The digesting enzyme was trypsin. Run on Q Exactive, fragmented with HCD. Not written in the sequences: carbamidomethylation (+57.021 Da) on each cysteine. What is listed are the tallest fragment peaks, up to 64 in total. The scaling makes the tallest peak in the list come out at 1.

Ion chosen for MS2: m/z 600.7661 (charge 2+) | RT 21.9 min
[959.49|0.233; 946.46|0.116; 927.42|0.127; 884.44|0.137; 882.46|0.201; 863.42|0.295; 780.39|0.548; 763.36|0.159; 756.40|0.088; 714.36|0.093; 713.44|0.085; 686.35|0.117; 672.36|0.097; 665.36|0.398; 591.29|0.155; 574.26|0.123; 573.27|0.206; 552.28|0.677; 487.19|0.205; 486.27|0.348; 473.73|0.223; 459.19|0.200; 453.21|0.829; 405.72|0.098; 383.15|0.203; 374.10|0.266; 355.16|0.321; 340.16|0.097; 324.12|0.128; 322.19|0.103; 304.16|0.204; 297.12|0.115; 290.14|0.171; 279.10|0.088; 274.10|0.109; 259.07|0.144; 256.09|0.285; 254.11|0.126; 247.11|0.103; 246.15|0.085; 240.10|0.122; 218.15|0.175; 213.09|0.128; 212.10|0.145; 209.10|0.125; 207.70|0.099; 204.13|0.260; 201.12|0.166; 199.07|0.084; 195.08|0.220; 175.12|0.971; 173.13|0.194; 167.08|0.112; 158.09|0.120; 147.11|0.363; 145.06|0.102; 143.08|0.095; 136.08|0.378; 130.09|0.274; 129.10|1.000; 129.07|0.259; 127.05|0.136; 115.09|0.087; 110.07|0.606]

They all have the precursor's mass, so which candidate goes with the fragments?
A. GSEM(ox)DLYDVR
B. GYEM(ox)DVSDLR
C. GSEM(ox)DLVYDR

Answer: C

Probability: 99%
What each peak is: {"b2-H2O": 127.05, "imm Y": 136.08, "b2": 145.06, "y1-NH3": 158.09, "y1": 175.12, "b3-H2O": 256.09, "b3": 274.10, "y2": 290.14, "y3": 453.21, "y4": 552.28, "y5": 665.36, "y6-NH3": 763.36, "y6": 780.39, "y7-CH4SO": 863.42, "y7": 927.42}